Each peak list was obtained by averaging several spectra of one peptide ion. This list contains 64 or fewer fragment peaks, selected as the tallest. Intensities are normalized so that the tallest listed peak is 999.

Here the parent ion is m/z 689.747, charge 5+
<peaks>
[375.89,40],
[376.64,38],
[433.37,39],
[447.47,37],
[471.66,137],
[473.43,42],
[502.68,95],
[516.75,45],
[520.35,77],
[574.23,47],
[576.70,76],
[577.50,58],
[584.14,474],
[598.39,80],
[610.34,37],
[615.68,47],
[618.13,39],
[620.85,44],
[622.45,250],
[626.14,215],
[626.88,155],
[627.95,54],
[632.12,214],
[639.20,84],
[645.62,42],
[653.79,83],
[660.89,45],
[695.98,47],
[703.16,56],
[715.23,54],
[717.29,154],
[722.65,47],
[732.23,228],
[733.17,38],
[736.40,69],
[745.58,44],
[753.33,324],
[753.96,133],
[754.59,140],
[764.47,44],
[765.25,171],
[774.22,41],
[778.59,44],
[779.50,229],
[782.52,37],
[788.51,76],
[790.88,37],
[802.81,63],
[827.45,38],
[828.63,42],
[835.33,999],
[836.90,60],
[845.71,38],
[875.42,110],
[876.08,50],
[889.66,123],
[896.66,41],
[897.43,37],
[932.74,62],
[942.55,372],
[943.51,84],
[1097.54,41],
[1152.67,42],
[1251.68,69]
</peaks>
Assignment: (tmt)-SFVSEYPIVSIEDPFDQDDWVHYAK(tmt)
Confidence: 0.99
Modified residues: a TMT 6/10/11-plex tag on the N-terminus and a TMT 6/10/11-plex tag on K25
Backbone bonds with an ion: 9 of 24
From protein: Enolase 2 (ENO2, P42895)
Residues: 291-315
Organism: Zea mays
Stretches of unproven order: S1-E5, P7-I8, S10-E12, P14-F15, D16-Q17, D18-H22, Y23-K25
Assignments:
| m/z | ion |
|---|---|
| 584.14 | y12³⁺ |
| 610.34 | y3 |
| 622.45 | y13³⁺ or a4 |
| 632.12 | y8²⁺ |
| 732.23 | y16³⁺ |
| 753.33 | y10²⁺ |
| 765.25 | y17³⁺ |
| 779.50 | b5 |
| 790.88 | b12²⁺ |
| 835.33 | y19³⁺ |
| 875.42 | y12²⁺ |
| 889.66 | y20³⁺ |
| 942.55 | b6 |
| 943.51 | b6 iso1 |
| 1097.54 | y16²⁺ |
| 1152.67 | b8 |
| 1251.68 | b9 |

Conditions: The specimen is from Zea mays. Spectra were acquired by CID fragmentation. Expect fragment mass errors of up to 0.5 m/z.